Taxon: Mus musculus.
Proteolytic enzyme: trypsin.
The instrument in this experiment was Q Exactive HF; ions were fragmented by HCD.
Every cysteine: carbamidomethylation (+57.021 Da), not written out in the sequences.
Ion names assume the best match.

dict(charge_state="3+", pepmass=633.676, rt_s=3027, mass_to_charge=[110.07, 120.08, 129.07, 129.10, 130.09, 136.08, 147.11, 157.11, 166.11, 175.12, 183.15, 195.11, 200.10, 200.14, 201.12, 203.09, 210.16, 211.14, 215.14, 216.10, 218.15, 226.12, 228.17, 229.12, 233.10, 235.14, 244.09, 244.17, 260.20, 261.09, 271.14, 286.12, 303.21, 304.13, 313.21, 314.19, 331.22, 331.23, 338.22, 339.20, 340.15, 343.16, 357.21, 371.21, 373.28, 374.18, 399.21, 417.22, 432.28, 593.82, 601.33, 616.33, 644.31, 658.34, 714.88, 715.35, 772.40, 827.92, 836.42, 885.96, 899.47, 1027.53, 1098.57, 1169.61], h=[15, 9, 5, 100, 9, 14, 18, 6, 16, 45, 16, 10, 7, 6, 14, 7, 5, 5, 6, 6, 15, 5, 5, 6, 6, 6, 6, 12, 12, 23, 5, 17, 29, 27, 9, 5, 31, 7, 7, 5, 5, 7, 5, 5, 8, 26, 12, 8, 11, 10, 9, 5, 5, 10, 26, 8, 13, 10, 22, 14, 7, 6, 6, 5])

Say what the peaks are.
{"157.11": "y(1)-H2O", "166.11": "y(2) 2+", "175.12": "y(1)", "210.16": "b(2)-H2O", "211.14": "b(2)-NH3", "228.17": "b(2)", "271.14": "internal-AAQ", "313.21": "y(2)-H2O", "314.19": "y(2)-NH3", "331.22": "y(2)", "338.22": "b(3)-H2O", "339.20": "b(3)-NH3", "343.16": "internal-VQD", "593.82": "y(11) 2+", "644.31": "y(5)-NH3", "658.34": "y(12) 2+", "714.88": "y(13) 2+", "715.35": "y(6)-NH3", "772.40": "y(14) 2+", "827.92": "y(15)-NH3 2+", "836.42": "y(15) 2+", "885.96": "y(16) 2+", "899.47": "y(8)-NH3", "1027.53": "y(9)-NH3", "1098.57": "y(10)-NH3", "1169.61": "y(11)-NH3"}

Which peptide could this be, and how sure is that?
- KVQDLEAAQALAQSDRR	high

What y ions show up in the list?
y1, y2, y11, y12, y13, y14, y15 and y16.